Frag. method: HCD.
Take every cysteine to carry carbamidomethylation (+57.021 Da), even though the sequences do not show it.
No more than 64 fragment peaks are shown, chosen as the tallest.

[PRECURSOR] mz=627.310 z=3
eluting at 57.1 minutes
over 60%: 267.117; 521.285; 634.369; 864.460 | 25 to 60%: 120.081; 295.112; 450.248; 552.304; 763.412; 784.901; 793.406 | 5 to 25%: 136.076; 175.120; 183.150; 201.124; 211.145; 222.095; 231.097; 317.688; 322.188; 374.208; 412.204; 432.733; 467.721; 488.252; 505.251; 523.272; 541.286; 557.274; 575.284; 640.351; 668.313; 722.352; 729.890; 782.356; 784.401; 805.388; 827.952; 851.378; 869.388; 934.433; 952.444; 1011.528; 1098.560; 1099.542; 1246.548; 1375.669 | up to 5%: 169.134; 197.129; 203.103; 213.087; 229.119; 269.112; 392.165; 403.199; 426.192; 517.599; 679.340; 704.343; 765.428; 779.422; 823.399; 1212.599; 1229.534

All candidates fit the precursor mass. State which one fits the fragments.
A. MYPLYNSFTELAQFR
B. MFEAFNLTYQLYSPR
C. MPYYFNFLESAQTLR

A: MYPLYNSFTELAQFR.

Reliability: almost certain, 99%
Peaks accounted for:
m/z 120.081: immonium F
m/z 136.076: immonium Y
m/z 175.120: y1
m/z 183.150: internal PL-CO
m/z 203.103: internal TE-CO
m/z 211.145: internal PL
m/z 213.087: internal TE-H2O
m/z 231.097: internal TE
m/z 267.117: a2
m/z 295.112: b2
m/z 317.688: y5++
m/z 322.188: y2
m/z 374.208: internal YPL
m/z 392.165: b3
m/z 432.733: y7++
m/z 450.248: y3
m/z 488.252: internal PLYN
m/z 505.251: b4
m/z 521.285: y4
m/z 575.284: internal PLYNS
m/z 634.369: y5
m/z 668.313: b5
m/z 722.352: internal PLYNSF
m/z 763.412: y6
m/z 782.356: b6
m/z 784.401: y13-H2O++
m/z 784.901: y13-H2O++ isotope
m/z 793.406: y13++
m/z 851.378: b7-H2O
m/z 864.460: y7
m/z 869.388: b7
m/z 1011.528: y8
m/z 1098.560: y9
m/z 1212.599: y10
m/z 1246.548: b10
m/z 1375.669: y11